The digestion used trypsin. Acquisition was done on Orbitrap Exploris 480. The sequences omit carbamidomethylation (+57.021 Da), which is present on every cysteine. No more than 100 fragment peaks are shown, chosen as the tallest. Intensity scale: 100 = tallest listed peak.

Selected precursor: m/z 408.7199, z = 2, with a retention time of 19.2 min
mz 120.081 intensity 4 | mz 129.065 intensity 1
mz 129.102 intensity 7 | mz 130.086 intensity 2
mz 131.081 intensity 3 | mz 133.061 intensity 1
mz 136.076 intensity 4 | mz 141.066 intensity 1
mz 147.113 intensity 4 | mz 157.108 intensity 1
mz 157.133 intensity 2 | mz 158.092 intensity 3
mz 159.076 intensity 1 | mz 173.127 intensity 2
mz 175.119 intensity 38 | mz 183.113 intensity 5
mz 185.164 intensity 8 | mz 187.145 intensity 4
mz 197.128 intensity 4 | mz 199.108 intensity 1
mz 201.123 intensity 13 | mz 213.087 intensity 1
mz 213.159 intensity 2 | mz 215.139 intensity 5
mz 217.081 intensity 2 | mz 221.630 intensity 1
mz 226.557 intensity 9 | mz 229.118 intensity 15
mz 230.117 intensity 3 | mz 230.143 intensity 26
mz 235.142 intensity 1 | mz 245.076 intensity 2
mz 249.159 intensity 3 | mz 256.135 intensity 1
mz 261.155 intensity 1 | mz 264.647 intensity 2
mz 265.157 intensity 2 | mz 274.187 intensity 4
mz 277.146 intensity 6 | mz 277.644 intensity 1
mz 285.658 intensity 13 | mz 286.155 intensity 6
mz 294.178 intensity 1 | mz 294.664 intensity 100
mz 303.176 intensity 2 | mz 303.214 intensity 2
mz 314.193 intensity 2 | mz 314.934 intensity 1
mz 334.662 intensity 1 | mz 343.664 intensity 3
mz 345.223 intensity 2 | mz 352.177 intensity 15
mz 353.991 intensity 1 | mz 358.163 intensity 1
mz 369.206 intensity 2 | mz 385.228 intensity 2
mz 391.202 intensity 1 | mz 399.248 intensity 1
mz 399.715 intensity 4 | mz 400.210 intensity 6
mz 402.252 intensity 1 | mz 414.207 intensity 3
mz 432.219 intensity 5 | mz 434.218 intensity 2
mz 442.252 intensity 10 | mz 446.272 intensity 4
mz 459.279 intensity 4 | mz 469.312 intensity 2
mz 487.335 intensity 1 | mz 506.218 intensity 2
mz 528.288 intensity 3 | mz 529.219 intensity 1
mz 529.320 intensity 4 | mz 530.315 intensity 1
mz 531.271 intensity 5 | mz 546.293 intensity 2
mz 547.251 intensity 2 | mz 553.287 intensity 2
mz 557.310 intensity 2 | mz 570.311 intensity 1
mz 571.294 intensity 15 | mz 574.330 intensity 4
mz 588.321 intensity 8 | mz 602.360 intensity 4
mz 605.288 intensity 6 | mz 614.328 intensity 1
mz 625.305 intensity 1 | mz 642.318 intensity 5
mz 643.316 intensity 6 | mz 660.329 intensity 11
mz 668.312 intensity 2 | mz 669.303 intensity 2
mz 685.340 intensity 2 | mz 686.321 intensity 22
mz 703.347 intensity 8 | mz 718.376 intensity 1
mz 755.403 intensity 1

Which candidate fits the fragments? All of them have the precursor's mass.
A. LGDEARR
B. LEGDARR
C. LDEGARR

The peptide is LDEGARR (C). Number of matched b and y ions: 5 for A, 5 for B and 11 for C.

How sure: 95%
Marked peaks: [(294.664, "y5^2"), (175.119, "y1"), (230.143, "y4^2"), (686.321, "y6-NH3"), (571.294, "y5-NH3"), (229.118, "b2"), (352.177, "y6^2"), (285.658, "y5-H2O^2"), (201.123, "a2"), (442.252, "y4-NH3"), (703.347, "y6"), (588.321, "y5"), (400.210, "parent-NH3^2"), (642.318, "b6"), (459.279, "y4"), (399.715, "parent-H2O^2"), (414.207, "EGAR internal"), (343.664, "y6-NH3^2"), (158.092, "y1-NH3"), (685.340, "y6-H2O"), (245.076, "DE internal"), (314.193, "y2-NH3"), (217.081, "DE-CO internal"), (385.228, "y3-NH3"), (614.328, "a6"), (157.108, "y1-H2O"), (129.065, "GA internal"), (221.630, "y4-NH3^2"), (358.163, "b3"), (570.311, "y5-H2O"), (402.252, "y3")]